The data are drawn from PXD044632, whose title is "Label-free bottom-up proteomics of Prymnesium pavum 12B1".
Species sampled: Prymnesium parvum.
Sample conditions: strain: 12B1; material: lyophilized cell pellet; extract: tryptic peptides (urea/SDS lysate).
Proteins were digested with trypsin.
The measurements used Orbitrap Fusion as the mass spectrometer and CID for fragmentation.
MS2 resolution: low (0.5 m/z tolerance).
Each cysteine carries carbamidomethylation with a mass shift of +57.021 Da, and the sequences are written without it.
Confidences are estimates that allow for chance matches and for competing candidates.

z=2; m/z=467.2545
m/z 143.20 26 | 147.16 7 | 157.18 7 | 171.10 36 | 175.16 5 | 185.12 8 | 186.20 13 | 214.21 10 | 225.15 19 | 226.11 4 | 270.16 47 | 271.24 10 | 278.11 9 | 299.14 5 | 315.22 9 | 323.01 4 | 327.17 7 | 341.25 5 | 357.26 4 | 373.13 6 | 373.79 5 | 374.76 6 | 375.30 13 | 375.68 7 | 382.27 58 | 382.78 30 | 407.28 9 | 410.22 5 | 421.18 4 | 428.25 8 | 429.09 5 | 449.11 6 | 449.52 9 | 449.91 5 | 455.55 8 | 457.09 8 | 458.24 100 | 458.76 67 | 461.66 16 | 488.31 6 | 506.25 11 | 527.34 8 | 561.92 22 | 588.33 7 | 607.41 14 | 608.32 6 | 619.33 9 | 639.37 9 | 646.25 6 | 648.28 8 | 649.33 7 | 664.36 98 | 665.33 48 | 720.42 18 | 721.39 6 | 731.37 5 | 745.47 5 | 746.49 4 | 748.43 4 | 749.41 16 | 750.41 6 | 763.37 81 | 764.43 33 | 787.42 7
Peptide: GLVGTVEMK - near certain, 99%
Error: -6.1 ppm
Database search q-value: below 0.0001
Protein: CBS domain-containing protein (AB1Y20_010711, A0AB34IRJ3)
Residues: 72-80
Organism: Prymnesium parvum
Order taken from the database: G1-L2
Peaks accounted for:
m/z 143.20 26 "a2" | 147.16 7 "y1" | 157.18 7 "none" | 171.10 36 "b2" | 175.16 5 "none" | 185.12 8 "none" | 186.20 13 "none" | 214.21 10 "none" | 225.15 19 "none" | 226.11 4 "none" | 270.16 47 "b3" | 271.24 10 "none" | 278.11 9 "y2" | 299.14 5 "none" | 315.22 9 "none" | 323.01 4 "none" | 327.17 7 "b4" | 341.25 5 "none" | 357.26 4 "none" | 373.13 6 "none" | 373.79 5 "none" | 374.76 6 "none" | 375.30 13 "none" | 375.68 7 "none" | 382.27 58 "y7(2+)" | 382.78 30 "none" | 407.28 9 "y3" | 410.22 5 "b5-H2O" | 421.18 4 "none" | 428.25 8 "b5" | 429.09 5 "none" | 449.11 6 "none" | 449.52 9 "none" | 449.91 5 "none" | 455.55 8 "none" | 457.09 8 "none" | 458.24 100 "parent-H2O(2+)" | 458.76 67 "none" | 461.66 16 "none" | 488.31 6 "y4-H2O" | 506.25 11 "y4" | 527.34 8 "b6" | 561.92 22 "none" | 588.33 7 "none" | 607.41 14 "y5" | 608.32 6 "y5+i" | 619.33 9 "none" | 639.37 9 "none" | 646.25 6 "y6-H2O" | 648.28 8 "none" | 649.33 7 "none" | 664.36 98 "y6" | 665.33 48 "y6+i" | 720.42 18 "none" | 721.39 6 "none" | 731.37 5 "none" | 745.47 5 "y7-H2O" | 746.49 4 "none" | 748.43 4 "none" | 749.41 16 "none" | 750.41 6 "none" | 763.37 81 "y7" | 764.43 33 "y7+i" | 787.42 7 "b8"